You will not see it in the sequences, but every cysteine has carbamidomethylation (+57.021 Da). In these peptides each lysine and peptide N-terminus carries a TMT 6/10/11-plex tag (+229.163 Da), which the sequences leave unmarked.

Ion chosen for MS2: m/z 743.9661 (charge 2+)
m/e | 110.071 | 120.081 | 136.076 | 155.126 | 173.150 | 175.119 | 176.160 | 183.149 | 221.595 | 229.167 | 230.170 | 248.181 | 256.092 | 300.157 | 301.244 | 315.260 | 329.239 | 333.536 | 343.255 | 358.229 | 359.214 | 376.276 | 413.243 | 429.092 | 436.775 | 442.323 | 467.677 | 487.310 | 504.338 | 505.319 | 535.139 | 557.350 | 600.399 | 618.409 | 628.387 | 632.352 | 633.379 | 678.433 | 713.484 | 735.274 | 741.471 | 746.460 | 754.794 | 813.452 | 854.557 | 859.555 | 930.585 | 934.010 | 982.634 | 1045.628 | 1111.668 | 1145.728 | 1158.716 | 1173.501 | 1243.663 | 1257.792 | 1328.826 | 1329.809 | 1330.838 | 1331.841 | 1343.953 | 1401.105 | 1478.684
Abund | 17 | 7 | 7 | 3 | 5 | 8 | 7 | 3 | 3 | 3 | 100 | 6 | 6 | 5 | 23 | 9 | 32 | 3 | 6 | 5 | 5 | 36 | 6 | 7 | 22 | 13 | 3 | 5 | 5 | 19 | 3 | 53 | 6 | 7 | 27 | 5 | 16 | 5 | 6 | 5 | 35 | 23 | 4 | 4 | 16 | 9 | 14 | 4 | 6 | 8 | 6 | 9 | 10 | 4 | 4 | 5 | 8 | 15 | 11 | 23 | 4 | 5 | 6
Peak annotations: 230.17 intact tag, 300.16 internal LDA, 301.24 a1, 329.24 b1, 376.28 y1, 413.24 internal LDAI, 442.32 b2, 487.31 y2-18, 505.32 y2, 557.35 b3, 628.39 b4, 633.38 y3, 741.47 b5, 746.46 y4, 854.56 b6, 930.59 y6, 1111.67 b8
Suggested sequence: VLDAIIQEK
Match probability: 99%
PTMs: only the fixed ones | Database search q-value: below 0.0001 | Precursor neutral mass: 1485.918 Da

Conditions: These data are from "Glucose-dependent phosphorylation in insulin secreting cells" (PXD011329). The sample is from Rattus norvegicus. Recorded for this sample: strain: INS-1E; material: cell lysate; medium: Krebs-Ringer bicarbonate HEPES buffer; multiplexed conditions: high glucose 16.7 mM and low glucose 2.5 mM at 5, 30 and 60 min. The proteins were cleaved with trypsin. What were the spectra measured on? LTQ Orbitrap Elite.